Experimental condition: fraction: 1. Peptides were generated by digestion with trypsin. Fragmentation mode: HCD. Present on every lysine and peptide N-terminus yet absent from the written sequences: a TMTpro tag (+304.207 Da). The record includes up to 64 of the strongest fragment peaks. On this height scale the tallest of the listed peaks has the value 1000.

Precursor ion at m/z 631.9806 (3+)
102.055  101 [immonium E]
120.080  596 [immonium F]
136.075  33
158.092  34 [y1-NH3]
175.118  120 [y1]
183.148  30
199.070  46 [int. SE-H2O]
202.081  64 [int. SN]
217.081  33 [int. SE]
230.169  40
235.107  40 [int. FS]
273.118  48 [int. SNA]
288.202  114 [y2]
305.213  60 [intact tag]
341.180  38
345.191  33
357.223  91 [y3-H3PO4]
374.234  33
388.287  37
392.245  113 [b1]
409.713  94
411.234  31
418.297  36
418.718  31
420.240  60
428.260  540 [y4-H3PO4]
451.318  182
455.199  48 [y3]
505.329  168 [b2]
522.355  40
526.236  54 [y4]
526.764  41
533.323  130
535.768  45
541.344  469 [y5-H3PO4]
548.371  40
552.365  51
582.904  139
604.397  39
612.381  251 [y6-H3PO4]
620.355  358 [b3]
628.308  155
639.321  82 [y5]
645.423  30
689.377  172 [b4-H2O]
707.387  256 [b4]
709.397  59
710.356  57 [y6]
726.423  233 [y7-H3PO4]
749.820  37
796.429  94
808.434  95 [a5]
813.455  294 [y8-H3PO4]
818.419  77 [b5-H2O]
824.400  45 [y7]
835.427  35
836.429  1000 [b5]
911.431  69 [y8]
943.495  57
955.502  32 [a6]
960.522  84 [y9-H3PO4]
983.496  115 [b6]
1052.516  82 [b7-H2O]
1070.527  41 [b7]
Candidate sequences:
  SIDSEFSNAIAS[Phospho]IR (confident)
Modified residues: phosphorylation on S12
Molecular formula: C72[13C]7H130N19[15N]2O30P
Monoisotopic mass: 1892.9206 Da
Precursor mass error: -0.3 ppm
Explained intensity: 78%
Bond coverage: 13 of 13
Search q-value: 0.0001